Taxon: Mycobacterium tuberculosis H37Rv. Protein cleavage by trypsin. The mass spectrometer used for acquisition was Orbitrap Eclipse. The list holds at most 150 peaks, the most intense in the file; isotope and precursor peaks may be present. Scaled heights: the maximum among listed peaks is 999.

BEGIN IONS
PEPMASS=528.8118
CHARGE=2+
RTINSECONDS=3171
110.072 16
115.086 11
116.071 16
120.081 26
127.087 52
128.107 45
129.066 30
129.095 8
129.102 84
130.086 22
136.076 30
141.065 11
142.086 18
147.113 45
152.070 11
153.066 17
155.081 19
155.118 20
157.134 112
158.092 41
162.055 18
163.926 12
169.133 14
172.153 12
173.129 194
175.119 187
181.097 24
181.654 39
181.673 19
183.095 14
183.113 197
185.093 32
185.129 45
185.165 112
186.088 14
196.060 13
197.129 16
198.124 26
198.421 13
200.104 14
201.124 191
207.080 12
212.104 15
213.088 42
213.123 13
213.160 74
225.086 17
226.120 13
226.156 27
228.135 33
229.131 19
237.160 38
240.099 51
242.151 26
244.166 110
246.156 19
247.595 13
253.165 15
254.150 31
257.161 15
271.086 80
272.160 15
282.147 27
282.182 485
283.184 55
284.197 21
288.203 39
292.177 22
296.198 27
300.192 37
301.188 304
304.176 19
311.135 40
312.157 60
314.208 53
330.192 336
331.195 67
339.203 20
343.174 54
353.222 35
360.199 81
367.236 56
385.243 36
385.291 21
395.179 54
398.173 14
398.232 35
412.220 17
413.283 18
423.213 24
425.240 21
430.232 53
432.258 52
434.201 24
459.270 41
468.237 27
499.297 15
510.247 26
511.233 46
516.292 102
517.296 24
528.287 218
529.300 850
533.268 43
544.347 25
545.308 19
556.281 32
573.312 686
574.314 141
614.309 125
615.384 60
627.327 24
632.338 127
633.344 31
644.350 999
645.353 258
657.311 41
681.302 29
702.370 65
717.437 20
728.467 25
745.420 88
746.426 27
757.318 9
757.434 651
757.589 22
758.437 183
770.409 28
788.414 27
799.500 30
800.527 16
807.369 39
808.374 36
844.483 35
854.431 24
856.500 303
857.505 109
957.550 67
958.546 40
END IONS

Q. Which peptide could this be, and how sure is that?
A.
  VTVLAGGVGGAR: 0.99

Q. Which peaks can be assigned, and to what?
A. y1+ 175.119 | y2+ 246.156 | y4+ 360.199 | y5+ 459.270 | y6+ 516.292 | y7+ 573.312 | y8+ 644.350 | y9+ 757.434 | y10+ 856.500 | y11+ 957.550 | b2+ 201.124 | b3+ 300.192 | y1-NH3+ 158.092 | y2-NH3+ 229.131 | y4-NH3+ 343.174 | y7-NH3+ 556.281 | y8-NH3+ 627.327 | b2-H2O+ 183.113 | b3-H2O+ 282.182 | a2+ 173.129 | internal AG 129.066 | internal LA-CO 157.134 | internal LA 185.129 | internal VL-CO 185.165 | internal AGG 186.088 | internal VL 213.160 | internal LAG 242.151 | internal VLA 284.197 | internal TVL-H2O 296.198 | internal TVL 314.208 | internal TVLA 385.243 | b3-H2O+ iso1 283.184 | y6+ iso1 517.296 | y7+ iso1 574.314 | y8+ iso1 645.353 | y9+ iso1 758.437 | y10+ iso1 857.505 | y11+ iso1 958.546
Likely co-fragmented peptide: EQAIAGQVLK (2+, m/z 528.81): y1+ 147.113 | y5+ 544.347 | y6+ 615.384 | y7+ 728.467 | y8+ 799.500